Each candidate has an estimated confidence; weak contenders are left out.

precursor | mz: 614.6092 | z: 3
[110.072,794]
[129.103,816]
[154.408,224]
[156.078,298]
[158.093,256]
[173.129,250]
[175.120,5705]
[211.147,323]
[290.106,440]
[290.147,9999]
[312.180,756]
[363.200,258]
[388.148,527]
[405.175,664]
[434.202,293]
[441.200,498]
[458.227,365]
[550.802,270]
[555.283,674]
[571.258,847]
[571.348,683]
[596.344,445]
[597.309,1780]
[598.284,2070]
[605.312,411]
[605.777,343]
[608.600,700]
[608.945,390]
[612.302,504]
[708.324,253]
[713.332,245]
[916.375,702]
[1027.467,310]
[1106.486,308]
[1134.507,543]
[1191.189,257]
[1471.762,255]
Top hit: MREEAVGTMEHHSGDR
Assignment confidence: 0.90
Modifications: none | Chemical formula: C72H116N26O27S2 | Monoisotopic mass: 1840.7945 Da | Intensity explained: 56% | Backbone bonds with an ion: 5 of 15 | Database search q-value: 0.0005 | Protein: CRISPR-associated HD domain protein (DEACI_0124, A0A8S0WQS3) | Location: 265-280 | Measured neutral mass: 1840.806 Da | Order not fixed by the main ion series: M1-E10, S13-G14
Assignments:
110.072	imm. H
158.093	y1-17
175.120	y1
290.147	y2
434.202	y4
571.258	y5
608.600	prec-18(3+)
708.324	y6
1134.507	b10

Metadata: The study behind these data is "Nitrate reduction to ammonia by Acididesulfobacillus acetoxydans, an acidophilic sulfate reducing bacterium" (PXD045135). Organism of origin: Acididesulfobacillus acetoxydans. Recorded for this sample: strain: DSM 29876; material: cells; medium: anoxic basal medium with glycerol and yeast extract; time: mid-exponential phase; treatment: nitrate as electron acceptor (20 mM nitrate). Proteins were digested with trypsin. The fragmentation method was HCD, and the measurements were made on Orbitrap Exploris 480.